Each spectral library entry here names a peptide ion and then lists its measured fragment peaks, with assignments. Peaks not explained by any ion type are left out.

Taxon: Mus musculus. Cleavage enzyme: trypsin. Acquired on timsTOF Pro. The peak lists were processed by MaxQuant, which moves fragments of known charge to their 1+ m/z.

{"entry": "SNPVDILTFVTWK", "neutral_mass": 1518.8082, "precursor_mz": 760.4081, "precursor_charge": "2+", "mz_values": [299.132, 312.153, 333.189, 370.205, 381.175, 398.202, 425.236, 434.238, 443.248, 495.216, 496.203, 513.228, 533.307, 538.321, 608.302, 609.289, 626.314, 639.370, 680.374, 739.394, 763.415, 781.423, 876.500, 894.507, 1007.593, 1104.606, 1122.619, 1221.690, 1300.730, 1318.738, 1432.789, 1519.807], "intensity_values": [3, 14, 4, 4, 2, 3, 9, 9, 2, 1, 7, 6, 8, 6, 2, 4, 5, 3, 13, 2, 1, 33, 1, 39, 16, 2, 42, 8, 5, 100, 3, 2], "annotation": ["b3+", "internal-PVD", "y2+", "a4+", "b4-NH3+", "b4+", "internal-PVDI", "y3+", "internal-DILT", "b5-H2O+", "b5-NH3+", "b5+", "y4+", "internal-PVDIL", "b6-H2O+", "b6-NH3+", "b6+", "internal-PVDILT", "y5+", "b7+", "y6-H2O+", "y6+", "y7-H2O+", "y7+", "y8+", "y9-H2O+", "y9+", "y10+", "y11-H2O+", "y11+", "y12+", "precursor+"]}
Match probability: 0.99

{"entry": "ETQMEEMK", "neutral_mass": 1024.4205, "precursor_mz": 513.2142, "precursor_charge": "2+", "mz_values": [230.112, 261.088, 278.152, 341.146, 389.183, 390.134, 407.190, 518.222, 536.238, 667.274, 777.329, 778.310, 795.344, 896.390], "intensity_values": [4, 14, 5, 11, 51, 13, 21, 14, 61, 99, 7, 100, 33, 22], "annotation": ["internal-TQ", "internal-ME", "y2+", "b3-H2O+", "y3-H2O+", "internal-MEE", "y3+", "y4-H2O+", "y4+", "y5+", "y6-H2O+", "y6-NH3+", "y6+", "y7+"]}
Match probability: 0.99